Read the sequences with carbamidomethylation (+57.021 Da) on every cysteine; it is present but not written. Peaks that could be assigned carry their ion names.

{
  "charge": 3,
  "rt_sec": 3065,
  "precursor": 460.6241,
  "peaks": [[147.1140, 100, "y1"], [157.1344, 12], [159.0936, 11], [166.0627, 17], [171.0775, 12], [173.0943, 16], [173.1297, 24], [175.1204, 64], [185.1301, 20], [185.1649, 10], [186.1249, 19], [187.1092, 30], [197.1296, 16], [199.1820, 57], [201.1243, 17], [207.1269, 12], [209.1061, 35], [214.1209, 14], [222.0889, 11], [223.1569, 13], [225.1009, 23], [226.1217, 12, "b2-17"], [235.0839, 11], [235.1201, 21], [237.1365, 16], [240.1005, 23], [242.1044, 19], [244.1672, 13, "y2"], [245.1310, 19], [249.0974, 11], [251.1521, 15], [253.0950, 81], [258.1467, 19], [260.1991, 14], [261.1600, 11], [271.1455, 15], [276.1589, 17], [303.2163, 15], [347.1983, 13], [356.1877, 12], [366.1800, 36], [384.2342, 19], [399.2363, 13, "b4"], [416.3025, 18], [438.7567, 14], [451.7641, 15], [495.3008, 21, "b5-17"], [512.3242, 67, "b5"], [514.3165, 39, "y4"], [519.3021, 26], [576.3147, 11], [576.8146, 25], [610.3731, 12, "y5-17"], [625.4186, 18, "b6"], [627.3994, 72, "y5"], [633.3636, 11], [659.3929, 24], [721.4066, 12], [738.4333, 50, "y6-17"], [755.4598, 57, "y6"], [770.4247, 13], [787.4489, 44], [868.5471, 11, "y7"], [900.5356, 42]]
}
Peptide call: KNVGLIQLNRPK
Chance of being right: 99%
Mods: none | Elemental formula: C61H110N20O16 | Mass error: +6.9 ppm | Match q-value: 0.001 | Observed mass: 1378.850 Da | Residues the ladder does not order: K1-G4, N9-R10

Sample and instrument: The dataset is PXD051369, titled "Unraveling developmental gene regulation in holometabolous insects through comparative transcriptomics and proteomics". This one is from Bombyx mori. Sample conditions: material: whole animal; time: egg, freshly laid (white); stage: egg. Proteolysis was carried out with trypsin. Fragmentation was carried out by HCD, with Orbitrap Exploris 480 as the instrument.